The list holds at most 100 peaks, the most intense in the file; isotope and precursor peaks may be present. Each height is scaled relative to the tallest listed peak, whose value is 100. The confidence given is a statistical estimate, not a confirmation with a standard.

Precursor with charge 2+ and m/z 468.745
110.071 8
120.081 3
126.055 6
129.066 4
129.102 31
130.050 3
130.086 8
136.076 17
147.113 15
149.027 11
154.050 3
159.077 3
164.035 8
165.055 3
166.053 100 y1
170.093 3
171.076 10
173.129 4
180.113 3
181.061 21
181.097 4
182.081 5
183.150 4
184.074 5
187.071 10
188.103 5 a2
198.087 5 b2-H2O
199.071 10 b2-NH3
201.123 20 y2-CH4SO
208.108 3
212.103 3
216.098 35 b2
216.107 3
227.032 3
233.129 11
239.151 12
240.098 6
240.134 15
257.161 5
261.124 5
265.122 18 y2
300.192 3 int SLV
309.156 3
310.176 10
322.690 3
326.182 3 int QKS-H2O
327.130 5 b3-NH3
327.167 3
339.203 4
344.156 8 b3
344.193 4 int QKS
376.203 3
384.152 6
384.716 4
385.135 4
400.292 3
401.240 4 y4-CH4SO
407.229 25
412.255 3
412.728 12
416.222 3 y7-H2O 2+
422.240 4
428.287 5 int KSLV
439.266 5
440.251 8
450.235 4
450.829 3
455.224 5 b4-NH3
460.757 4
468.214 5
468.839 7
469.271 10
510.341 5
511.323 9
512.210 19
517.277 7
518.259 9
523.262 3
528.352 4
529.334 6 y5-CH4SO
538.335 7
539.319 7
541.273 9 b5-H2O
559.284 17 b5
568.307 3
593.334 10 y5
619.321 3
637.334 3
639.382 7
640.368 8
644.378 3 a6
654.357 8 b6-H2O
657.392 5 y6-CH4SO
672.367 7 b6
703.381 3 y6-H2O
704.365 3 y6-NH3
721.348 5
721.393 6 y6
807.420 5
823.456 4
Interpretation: SQQKSLVM[+15.9949]
Confidence in the match: confident, 99%
Also possible: none
Chemical formula: C38H69N11O14S
Theoretical neutral mass: 935.4746 Da
Backbone bonds with an ion: 5 of 7
Protein match: Interleukin-1 beta (IL1B, P01584)
Order taken from the database: S1-Q2, K4-S5

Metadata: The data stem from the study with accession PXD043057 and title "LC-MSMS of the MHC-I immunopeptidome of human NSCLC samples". Sample organism: Homo sapiens. Experimental condition: material: lung tumor tissue; clinical group: non-small cell lung carcinoma; extract: MHC class I immunoprecipitation (W6/32), eluted peptides. No enzymatic digestion preceded the measurement of these peptides. Spectra from orbitrap.